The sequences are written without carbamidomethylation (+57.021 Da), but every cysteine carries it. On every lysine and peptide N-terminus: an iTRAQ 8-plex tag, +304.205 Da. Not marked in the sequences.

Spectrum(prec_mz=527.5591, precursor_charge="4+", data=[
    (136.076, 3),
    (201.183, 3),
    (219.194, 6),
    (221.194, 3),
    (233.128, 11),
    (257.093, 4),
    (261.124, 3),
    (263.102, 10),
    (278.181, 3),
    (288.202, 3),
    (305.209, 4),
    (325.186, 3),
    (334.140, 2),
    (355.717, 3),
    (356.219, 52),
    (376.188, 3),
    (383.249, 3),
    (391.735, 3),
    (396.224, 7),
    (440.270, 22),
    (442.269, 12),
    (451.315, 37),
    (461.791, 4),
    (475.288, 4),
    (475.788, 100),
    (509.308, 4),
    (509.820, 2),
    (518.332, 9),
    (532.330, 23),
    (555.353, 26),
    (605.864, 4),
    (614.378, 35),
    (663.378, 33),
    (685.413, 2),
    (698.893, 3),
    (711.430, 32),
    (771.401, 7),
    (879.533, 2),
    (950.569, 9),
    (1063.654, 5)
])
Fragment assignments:
* 451.315 = y1+ +K
* 614.378 = y2+ +Y
* 711.430 = y3+ +P
* 356.219 = y3++
* 391.735 = y4++ +A
* 442.269 = b1+ +H
* 555.353 = b2+ +I
* 278.181 = b2++
* 383.249 = b4++ +PL
* 879.533 = b5+ +N
* 440.270 = b5++
* 950.569 = b6+ +A
* 475.788 = b6++
* 1063.654 = b7+ +I
* 532.330 = b7++
* 605.864 = b8++ +F
* 663.378 = b9++ +D
* 698.893 = b10++ +A
* 233.128 = int(PY-CO)
* 261.124 = int(PY)
* 263.102 = int(FD)
* 325.186 = int(PLN)
* 334.140 = int(FDA)
* 376.188 = int(IFD)
* 396.224 = int(PLNA)
* 509.308 = int(PLNAI)
* 136.076 = Y immonium
* 305.209 = intact tag
Shortlist: {"HIPLNAIFDAPYK": "secure"}
Mods: only the fixed ones
Molecular formula: C86[13C]14H155N23[15N]2O24
Precursor mass error: -0.7 ppm
Explained intensity: 90%
Bond coverage: 11 of 12
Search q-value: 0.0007
Taxon: Phaeodactylum tricornutum
Observed mass: 2106.207 Da
Stretches of unproven order: P3-L4

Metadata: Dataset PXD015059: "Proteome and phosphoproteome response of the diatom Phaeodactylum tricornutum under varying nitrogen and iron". The sample was taken from Phaeodactylum tricornutum. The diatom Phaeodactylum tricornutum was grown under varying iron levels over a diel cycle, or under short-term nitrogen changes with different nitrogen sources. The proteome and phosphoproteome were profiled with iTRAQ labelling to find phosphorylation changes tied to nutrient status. Experimental condition: material: cells. Digestion protease: trypsin. Instrument for these spectra: LTQ Orbitrap Velos.